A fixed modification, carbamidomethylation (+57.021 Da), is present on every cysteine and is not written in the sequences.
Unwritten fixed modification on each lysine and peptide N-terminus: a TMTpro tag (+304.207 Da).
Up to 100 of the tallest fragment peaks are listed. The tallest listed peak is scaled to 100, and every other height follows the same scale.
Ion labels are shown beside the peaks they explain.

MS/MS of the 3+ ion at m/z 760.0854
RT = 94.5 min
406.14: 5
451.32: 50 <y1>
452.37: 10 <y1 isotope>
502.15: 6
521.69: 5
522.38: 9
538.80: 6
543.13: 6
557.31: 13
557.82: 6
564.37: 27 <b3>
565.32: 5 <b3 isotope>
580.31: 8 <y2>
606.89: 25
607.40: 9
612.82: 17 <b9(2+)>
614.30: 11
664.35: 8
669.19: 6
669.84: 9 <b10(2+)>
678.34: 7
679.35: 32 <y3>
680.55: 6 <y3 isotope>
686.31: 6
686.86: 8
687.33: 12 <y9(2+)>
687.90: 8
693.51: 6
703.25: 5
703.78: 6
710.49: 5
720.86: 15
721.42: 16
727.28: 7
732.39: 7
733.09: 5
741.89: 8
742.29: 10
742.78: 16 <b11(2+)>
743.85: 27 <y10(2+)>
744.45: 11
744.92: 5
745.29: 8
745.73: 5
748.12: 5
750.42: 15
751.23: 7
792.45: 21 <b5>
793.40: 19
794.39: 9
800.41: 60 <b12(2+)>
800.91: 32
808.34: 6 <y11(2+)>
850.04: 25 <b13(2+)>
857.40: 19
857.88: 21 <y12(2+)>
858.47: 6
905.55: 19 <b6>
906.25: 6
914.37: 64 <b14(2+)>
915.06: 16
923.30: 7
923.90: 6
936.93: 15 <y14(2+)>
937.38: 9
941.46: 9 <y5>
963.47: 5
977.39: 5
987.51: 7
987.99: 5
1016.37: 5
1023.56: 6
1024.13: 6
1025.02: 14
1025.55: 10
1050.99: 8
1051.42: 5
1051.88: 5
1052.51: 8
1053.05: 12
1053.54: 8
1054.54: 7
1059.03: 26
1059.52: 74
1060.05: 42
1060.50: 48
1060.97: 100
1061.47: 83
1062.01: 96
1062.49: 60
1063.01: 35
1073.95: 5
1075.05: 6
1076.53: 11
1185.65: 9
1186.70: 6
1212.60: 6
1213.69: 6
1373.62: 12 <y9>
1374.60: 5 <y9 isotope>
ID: TGTVELPAEIFDVEK + a sodium ion in place of a proton (+21.982 Da) (site open) 90%
From protein: Large ribosomal subunit protein uL4 (rplD, A0A291QEB1)
Protein positions: 14-28
Protein's organism: Streptomyces formicae
Observed mass: 2277.234 Da

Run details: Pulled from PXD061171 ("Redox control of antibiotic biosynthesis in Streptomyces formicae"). Sample organism: Streptomyces formicae. Experimental condition: material: whole-cell biomass; medium: SFM agar; time: 5 days growth. Digestion was done with trypsin. Acquisition: CID on Orbitrap Eclipse. Low-resolution MS/MS; allow 0.5 m/z on fragment masses.